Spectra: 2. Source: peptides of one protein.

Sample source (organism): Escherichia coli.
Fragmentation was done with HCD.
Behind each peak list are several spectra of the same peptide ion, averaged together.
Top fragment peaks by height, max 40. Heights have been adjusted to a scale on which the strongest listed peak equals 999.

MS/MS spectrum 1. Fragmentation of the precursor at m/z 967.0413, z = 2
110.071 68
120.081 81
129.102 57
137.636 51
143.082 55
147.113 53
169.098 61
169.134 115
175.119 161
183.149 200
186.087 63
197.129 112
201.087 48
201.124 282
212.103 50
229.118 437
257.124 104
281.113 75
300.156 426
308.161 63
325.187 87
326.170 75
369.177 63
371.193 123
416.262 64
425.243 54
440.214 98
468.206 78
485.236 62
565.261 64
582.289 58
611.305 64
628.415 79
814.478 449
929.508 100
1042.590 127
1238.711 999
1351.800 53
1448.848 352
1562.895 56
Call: DLAANPIPVLDGELVGALR (99%)
Identified fragments: 1238.71 [y12+] | 814.48 [y8+] | 229.12 [b2+] | 300.16 [b3+] | 1448.85 [y14+] | 201.12 [a2+] | 175.12 [y1+] | 1042.59 [y10+] | 371.19 [b4+] | 169.13 [internal-PV-CO] | 197.13 [internal-PV] | 257.12 [internal-AAN] | 929.51 [y9+] | 325.19 [internal-NPI] | 628.42 [y6+] | 468.21 [b5-NH3+] | 565.26 [b6-NH3+] | 611.31 [internal-PVLDGE] | 416.26 [y4+] | 186.09 [internal-AN] | 485.24 [b5+] | 582.29 [b6+] | 1562.90 [y15+] | 143.08 [internal-AA] | 425.24 [internal-PVLD] | 1351.80 [y13+] | 212.10 [internal-NP]

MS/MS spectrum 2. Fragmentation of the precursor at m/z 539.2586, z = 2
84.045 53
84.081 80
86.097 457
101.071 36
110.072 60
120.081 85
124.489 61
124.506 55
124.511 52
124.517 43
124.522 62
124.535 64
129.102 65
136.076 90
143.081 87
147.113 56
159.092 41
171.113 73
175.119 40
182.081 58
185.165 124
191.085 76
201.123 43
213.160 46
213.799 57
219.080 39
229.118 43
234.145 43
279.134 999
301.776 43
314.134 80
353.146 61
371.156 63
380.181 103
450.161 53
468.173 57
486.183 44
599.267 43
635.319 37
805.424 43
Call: DGPTDLVTPY (99%)
Identified fragments: 279.13 [y2+] | 86.10 [imm L/I] | 185.17 [internal-LV-CO] | 380.18 [y3+] | 136.08 [imm Y] | 314.13 [internal-PTD] | 371.16 [b4+] | 353.15 [b4-H2O+] | 182.08 [y1+] | 468.17 [b5-H2O+] | 213.16 [internal-LV] | 486.18 [b5+] | 229.12 [internal-DL] | 201.12 [internal-VT] | 599.27 [b6+]

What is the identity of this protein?
FMN-dependent NADH:quinone oxidoreductase (azoR, P41407).

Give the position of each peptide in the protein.
DLAANPIPVLDGELVGALR (42-60), DGPTDLVTPY (147-156).

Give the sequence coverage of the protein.
Sequence coverage: 29/201 residues, 14%.